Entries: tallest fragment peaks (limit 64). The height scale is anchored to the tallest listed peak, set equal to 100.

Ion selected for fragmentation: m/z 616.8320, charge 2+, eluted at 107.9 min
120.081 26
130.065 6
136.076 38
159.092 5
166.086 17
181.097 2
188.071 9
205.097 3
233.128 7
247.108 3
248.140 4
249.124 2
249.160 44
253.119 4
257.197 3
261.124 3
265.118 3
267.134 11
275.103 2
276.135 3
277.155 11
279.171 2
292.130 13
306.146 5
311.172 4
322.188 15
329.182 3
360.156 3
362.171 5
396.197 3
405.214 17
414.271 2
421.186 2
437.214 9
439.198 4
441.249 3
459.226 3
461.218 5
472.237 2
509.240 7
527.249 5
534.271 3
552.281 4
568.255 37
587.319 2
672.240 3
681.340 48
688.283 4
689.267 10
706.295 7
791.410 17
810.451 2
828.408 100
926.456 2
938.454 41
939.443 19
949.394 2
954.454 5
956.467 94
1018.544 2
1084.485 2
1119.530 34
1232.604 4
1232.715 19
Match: IYKFIMDRF, probability 0.99
Chemical formula: C60H89N13O13S
Mass error: +5.8 ppm
Share of listed intensity explained: 45%
Bonds covered: 7 of 8
Protein match: Forkhead box protein B1 (FOXB1, Q99853)
Interpreted peaks: 120.081 (Imm-F), 136.076 (Imm-Y), 166.086 (y1), 249.160 (a2), 277.155 (b2), 322.188 (y2), 360.156 (internal IMD), 437.214 (y3), 568.255 (y4), 681.340 (y5), 828.408 (y6)

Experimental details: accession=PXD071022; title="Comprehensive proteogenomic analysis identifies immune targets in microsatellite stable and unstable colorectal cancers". Material from Homo sapiens was analysed. Digestion enzyme: none used. Recorded on Orbitrap Ascend.